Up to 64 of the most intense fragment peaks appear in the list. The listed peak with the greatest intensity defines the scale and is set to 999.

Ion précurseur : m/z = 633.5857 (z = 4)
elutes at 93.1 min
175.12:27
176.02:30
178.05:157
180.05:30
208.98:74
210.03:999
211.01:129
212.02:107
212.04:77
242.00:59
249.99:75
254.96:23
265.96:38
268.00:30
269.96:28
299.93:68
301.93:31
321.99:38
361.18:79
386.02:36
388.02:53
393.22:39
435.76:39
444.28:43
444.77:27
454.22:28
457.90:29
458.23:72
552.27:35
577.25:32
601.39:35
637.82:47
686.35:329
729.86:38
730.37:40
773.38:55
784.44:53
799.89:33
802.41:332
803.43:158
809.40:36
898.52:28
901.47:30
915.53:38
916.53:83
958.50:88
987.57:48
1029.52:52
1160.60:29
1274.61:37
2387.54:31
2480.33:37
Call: LFRLANSLASSPSGTAGVPKTDGER
How sure: 0.99
Alternative assignments: none found
Mods: none
Elemental formula: C108H179N33O37
Mass error: -0.1 ppm
Bond coverage: 13 of 24
Observed mass: 2530.314 Da
What each peak is:
| m/z | ion |
|---|---|
| 175.12 | y1 |
| 361.18 | y3 |
| 393.22 | b7-NH3++ |
| 457.90 | y14+++ |
| 577.25 | y5 |
| 601.39 | b5 |
| 637.82 | y13++ |
| 686.35 | y14++ |
| 729.86 | y15++ |
| 730.37 | y15++ 13C |
| 773.38 | y16++ |
| 784.44 | b7-H2O |
| 799.89 | y17-H2O++ |
| 802.41 | y7 |
| 898.52 | b8-NH3 |
| 901.47 | y8 |
| 915.53 | b8 |
| 958.50 | y9 |
| 1029.52 | y10 |
| 1274.61 | y13 |

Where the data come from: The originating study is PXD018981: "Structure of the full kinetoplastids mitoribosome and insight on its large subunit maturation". The study's record names Leishmania tarentolae and Trypanosoma cruzi cruzi. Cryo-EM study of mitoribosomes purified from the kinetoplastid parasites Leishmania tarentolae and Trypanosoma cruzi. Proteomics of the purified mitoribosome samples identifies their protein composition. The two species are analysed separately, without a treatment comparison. Enzymatic digestion was performed using trypsin. The instrument was Q Exactive.